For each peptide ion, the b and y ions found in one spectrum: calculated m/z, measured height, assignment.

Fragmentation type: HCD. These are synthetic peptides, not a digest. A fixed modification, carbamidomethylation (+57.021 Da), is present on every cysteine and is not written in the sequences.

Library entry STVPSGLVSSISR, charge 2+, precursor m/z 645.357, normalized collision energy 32
175.119	20	y1+
189.087	110	b2+
262.151	20	y2+
288.155	10	b3+
375.235	10	y3+
462.267	40	y4+
501.783	859	y10++
549.299	230	y5+
551.317	90	y11++
648.367	230	y6+
761.452	50	y7+
818.473	220	y8+
905.505	270	y9+
915.478	40	b10+
1002.558	999	y10+
1101.626	30	y11+

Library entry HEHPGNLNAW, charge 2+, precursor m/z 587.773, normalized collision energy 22
205.097	559	y1+
267.109	40	b2+
276.134	140	y2+
336.646	20	b6++
390.177	30	y3+
393.188	40	b7++
404.168	120	b3+
450.210	390	b8++
485.728	999	b9++
672.285	40	b6+
771.378	160	y7+
785.369	70	b7+
899.412	170	b8+
970.449	380	b9+
1037.480	30	y9+

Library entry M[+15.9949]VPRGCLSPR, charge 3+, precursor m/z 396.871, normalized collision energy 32
175.119	180	y1+
247.111	20	b2+
272.172	70	y2+
359.204	70	y3+
423.224	40	y7++
471.751	999	y8++
521.285	70	y9++
632.318	20	y5+
689.340	100	y6+

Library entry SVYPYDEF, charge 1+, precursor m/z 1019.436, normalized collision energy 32
166.086	40	y1+
187.108	140	b2+
295.129	70	y2+
350.171	90	b3+
410.156	80	y3+
447.224	50	b4+
573.219	110	y4+
670.272	999	y5+
833.335	280	y6+

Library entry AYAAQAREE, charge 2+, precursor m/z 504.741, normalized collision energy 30
148.060	70	y1+
235.108	500	b2+
306.145	270	b3+
316.654	30	y5++
352.172	20	y6++
377.182	30	b4+
387.691	20	y7++
433.204	70	y3+
469.222	30	y8++
504.241	330	y4+
632.300	310	y5+
703.337	539	y6+
732.379	20	b7+
774.374	999	y7+
937.437	20	y8+

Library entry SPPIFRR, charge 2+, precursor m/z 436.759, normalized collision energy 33
175.119	739	y1+
185.092	430	b2+
282.145	100	b3+
296.190	10	y4++
331.220	40	y2+
344.716	589	y5++
393.243	869	y6++
395.229	30	b4+
478.288	110	y3+
542.297	20	b5+
591.373	150	y4+
688.425	999	y5+
698.398	90	b6+
785.478	10	y6+